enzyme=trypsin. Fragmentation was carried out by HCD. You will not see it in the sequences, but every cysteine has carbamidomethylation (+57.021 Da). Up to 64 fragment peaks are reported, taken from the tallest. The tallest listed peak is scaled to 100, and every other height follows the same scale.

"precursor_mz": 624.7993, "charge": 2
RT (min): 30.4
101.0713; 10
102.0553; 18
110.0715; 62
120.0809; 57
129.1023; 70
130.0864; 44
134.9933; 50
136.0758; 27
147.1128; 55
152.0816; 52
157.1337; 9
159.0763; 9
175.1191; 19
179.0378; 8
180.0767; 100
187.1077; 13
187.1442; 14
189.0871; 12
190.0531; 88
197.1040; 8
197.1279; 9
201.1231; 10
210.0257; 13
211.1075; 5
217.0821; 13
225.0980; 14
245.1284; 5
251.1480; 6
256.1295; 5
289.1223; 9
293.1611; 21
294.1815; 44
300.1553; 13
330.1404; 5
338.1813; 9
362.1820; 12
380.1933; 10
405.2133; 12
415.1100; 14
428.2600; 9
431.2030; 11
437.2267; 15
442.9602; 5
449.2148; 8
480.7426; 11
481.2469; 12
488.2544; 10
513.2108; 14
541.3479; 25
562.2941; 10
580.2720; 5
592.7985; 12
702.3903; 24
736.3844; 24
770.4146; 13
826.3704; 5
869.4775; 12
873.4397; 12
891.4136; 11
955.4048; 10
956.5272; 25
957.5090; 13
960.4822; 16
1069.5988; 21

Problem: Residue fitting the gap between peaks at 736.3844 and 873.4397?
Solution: Spacing 137.0553 -> histidine (H), residue mass 137.0589.

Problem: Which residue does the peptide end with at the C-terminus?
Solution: That is lysine (K).

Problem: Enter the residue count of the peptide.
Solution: Peptide length = 10 residues.

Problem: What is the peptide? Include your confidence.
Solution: [Acetyl]-M[Oxidation]VSHLAEEFK
Conf.: 99%
Alternatives: none

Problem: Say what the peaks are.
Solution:
* 102.0553 = imm E
* 110.0715 = imm H
* 120.0809 = imm F
* 129.1023 = y1-H2O
* 130.0864 = y1-NH3
* 147.1128 = y1
* 190.0531 = b1
* 289.1223 = b2
* 294.1815 = y2
* 338.1813 = int(SHL)
* 405.2133 = y3-H2O
* 437.2267 = y7²⁺
* 449.2148 = b4-CH4SO
* 480.7426 = y8²⁺
* 481.2469 = y8²⁺+i
* 513.2108 = b4
* 562.2941 = b5-CH4SO
* 592.7985 = precursor-CH4SO²⁺
* 736.3844 = y6
* 826.3704 = b7
* 873.4397 = y7
* 955.4048 = b8
* 960.4822 = y8

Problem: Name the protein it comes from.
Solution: Heat shock-related 70 kDa protein 2 (HSPA2, P54652), residues 240 to 249.

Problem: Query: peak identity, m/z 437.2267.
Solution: That peak, m/z 437.2267, is y7²⁺: the last 7 residues (HLAEEFK), charge 2+.

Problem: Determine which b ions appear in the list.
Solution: b1, b2, b4, b7 and b8.